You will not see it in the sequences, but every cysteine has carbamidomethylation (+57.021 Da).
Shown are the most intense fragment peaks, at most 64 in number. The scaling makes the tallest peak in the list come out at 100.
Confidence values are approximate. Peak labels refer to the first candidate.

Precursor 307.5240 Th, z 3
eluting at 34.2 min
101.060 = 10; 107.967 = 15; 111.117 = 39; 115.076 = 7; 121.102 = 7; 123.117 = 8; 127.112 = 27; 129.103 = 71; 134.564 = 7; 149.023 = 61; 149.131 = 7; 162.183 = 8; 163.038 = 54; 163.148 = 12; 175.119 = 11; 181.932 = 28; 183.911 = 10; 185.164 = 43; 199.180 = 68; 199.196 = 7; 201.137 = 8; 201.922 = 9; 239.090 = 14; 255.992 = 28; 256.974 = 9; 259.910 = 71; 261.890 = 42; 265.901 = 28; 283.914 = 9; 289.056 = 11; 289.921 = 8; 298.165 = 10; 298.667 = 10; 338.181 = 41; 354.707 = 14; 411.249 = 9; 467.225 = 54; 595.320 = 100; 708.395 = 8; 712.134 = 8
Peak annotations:
175.119	y1
338.181	y2
467.225	y3
595.320	y4
298.165	y4^2
708.395	y5
354.707	y5^2
411.249	y6^2
185.164	a2
Call: VLLKEYR
Assignment confidence: 0.50
Competing matches: VLIKEYR (prob. 0.50)
These differ only by I and L, which have the same mass.

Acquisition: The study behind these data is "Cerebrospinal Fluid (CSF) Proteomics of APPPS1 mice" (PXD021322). Sample species: Mus musculus. Recorded for this sample: material: cerebrospinal fluid; time: adult. Protease: trypsin. The fragmentation method was HCD, and the measurements were made on Q Exactive.